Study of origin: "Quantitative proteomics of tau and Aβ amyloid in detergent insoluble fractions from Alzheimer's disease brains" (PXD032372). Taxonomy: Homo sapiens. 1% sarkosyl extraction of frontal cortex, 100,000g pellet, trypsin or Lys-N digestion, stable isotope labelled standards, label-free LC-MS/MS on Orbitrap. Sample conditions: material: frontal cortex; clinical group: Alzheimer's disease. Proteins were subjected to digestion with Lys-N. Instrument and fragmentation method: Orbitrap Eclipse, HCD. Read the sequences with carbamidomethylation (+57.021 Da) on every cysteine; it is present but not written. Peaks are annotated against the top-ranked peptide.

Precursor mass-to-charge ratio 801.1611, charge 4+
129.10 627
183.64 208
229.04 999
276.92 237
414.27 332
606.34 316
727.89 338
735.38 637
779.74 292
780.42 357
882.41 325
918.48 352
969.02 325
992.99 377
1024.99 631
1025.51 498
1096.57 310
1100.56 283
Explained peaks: 606.34 = y5; 735.38 = y6 +E; 882.41 = y7 +M(+15.99); 1024.99 = y18^2; 414.27 = b4; 969.02 = b19^2; 1096.57 = b22^2 +PSA; 992.99 = y18-CH4SO^2; 780.42 = b8-NH3
Best hit: KTALPAQSAATLPARTQETPSAQM(+15.99)EGFLNR 0.60 / other 0.40
Precursor neutral mass: 3200.615 Da